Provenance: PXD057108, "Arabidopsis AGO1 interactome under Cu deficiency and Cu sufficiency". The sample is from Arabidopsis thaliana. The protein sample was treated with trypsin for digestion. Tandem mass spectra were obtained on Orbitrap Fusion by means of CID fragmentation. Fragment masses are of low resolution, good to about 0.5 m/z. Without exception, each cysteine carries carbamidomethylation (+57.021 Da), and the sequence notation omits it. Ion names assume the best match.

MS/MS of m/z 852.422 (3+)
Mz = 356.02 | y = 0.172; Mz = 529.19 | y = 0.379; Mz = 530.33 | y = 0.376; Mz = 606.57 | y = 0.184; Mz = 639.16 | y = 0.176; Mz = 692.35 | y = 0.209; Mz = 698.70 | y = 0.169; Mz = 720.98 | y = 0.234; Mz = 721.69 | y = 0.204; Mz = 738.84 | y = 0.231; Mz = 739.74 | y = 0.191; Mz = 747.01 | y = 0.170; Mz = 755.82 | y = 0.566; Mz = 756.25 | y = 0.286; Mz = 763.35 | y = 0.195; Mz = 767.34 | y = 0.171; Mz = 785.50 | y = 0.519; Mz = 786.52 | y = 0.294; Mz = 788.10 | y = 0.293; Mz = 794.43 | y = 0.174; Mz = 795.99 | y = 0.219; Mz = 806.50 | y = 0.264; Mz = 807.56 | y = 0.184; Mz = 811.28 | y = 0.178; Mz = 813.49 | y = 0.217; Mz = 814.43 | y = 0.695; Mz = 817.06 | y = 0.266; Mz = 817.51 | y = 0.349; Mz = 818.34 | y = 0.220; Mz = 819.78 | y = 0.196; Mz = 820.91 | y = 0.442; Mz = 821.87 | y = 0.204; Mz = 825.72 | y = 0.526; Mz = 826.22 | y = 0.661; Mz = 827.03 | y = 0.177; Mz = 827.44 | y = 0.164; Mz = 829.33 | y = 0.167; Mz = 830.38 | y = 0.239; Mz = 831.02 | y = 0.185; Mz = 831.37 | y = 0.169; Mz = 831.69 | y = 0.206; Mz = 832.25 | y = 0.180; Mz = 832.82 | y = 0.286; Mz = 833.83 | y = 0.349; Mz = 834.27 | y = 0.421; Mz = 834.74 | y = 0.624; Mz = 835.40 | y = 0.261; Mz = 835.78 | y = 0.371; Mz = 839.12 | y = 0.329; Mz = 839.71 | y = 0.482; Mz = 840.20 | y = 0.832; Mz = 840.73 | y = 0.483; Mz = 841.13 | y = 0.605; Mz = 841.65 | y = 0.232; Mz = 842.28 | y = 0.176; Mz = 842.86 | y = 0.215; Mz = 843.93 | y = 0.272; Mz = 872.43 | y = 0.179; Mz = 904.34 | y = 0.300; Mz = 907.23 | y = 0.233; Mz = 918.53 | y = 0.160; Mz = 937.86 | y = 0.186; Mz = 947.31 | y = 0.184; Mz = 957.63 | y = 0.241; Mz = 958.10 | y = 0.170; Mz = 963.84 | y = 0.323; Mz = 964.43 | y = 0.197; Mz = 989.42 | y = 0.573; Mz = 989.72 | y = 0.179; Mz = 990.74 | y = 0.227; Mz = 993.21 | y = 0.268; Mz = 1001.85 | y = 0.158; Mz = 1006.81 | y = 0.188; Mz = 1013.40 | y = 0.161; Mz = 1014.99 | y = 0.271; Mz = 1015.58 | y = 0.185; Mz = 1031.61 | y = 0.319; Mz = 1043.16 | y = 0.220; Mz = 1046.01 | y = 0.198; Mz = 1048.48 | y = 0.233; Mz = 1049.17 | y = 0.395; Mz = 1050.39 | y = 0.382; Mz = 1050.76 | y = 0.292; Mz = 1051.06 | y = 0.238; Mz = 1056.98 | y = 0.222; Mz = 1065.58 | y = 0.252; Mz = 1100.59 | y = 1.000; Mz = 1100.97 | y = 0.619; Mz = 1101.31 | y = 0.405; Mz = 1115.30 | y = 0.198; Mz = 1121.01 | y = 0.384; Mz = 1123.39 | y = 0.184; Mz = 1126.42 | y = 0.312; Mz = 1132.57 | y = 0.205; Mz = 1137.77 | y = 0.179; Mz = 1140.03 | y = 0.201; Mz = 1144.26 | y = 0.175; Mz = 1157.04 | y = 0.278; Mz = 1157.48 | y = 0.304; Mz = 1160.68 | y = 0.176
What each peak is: 1100.59 -> y20++, 785.50 -> y7, 820.91 -> y14++, 1031.61 -> y9, 1126.42 -> b21++, 1157.48 -> y21++, 786.52 -> y7 iso1, 957.63 -> y17++, 1160.68 -> y10
Top candidate: NKLTGQSEGYGFIEFVSHSVAER
Posterior probability: 99%
Close rivals: none
Elemental formula: C113H171N31O37
Calculated mass: 2554.2452 Da
Bonds covered: 8 of 22
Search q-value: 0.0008
Precursor neutral mass: 2554.244 Da
Order not shown by the fragments: N1-K2, T4-Q6, S7-G9, Y10-I13, F15-V16, S17-A21, E22-R23